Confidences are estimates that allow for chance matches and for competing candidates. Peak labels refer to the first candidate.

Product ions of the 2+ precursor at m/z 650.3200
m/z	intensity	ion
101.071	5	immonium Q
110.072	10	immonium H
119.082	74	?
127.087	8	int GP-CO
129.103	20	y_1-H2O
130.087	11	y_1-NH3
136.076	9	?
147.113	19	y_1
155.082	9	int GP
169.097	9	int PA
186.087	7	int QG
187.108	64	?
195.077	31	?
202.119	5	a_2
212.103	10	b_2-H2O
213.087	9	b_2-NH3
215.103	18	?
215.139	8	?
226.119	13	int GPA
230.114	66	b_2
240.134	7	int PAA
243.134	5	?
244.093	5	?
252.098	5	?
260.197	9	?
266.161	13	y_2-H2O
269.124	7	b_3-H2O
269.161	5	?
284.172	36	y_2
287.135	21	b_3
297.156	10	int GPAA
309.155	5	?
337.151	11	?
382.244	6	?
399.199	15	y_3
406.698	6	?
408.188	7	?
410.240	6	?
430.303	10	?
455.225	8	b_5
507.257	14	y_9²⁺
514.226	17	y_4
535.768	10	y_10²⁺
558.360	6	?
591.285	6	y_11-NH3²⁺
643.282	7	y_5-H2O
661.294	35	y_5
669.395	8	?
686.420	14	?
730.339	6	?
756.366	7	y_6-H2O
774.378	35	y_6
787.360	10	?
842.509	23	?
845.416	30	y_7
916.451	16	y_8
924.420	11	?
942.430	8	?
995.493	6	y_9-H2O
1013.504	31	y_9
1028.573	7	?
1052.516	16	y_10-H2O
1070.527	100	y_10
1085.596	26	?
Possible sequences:
  TQGPAALFDDHK: 0.99
Molecular formula: C57H86N16O19
Monoisotopic mass: 1298.6255 Da
Mass error: -0.1 ppm
Intensity explained: 62%
Backbone bonds with an ion: 10 of 11
Organism: Homo sapiens
Observed mass: 1298.625 Da
Order not fixed by the main ion series: T1-Q2

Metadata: The sample was obtained from Homo sapiens. The sample was digested using trypsin. Fragmentation was carried out by HCD.